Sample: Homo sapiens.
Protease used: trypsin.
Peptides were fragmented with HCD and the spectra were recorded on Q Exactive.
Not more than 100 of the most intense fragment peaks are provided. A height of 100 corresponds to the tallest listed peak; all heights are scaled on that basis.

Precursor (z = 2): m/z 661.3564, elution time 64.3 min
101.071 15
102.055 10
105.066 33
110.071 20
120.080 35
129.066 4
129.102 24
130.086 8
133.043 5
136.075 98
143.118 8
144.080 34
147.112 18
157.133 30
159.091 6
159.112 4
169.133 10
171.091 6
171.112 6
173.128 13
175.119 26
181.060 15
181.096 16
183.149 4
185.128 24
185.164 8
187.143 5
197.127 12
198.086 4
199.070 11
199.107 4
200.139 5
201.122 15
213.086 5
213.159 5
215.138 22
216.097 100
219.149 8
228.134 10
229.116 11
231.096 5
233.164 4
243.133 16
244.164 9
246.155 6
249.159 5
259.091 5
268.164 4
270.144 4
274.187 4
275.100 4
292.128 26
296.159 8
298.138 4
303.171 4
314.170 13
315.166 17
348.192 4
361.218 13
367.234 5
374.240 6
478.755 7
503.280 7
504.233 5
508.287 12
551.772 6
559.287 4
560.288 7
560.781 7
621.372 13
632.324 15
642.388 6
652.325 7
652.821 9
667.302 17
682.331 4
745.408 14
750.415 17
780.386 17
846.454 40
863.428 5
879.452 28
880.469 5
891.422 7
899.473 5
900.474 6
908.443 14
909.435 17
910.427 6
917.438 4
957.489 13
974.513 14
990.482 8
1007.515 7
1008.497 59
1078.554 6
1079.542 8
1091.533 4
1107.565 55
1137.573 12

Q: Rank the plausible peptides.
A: ALYQTIEENIK
Conf.: firm, 99%

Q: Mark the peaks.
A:
| m/z | ion |
|---|---|
| 136.075 | imm Y |
| 846.454 | y7 |
| 157.133 | a2 |
| 185.128 | b2 |
| 129.102 | y1-H2O |
| 147.112 | y1 |
| 101.071 | imm Q |
| 632.324 | y5 |
| 974.513 | y8 |
| 745.408 | y6 |
| 957.489 | y8-NH3 |
| 1137.573 | y9 |
| 102.055 | imm E |
| 130.086 | y1-NH3 |
| 560.288 | y9-H2O^2 |
| 478.755 | y8-H2O^2 |
| 503.280 | y4 |
| 560.781 | y9-NH3^2 |
| 374.240 | y3 |
| 348.192 | b3 |
| 559.287 | b5-H2O |

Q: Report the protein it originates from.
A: Integral membrane protein 2B (ITM2B, Q9Y287), residues 110 to 120.

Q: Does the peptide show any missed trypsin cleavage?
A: The peptide contains none.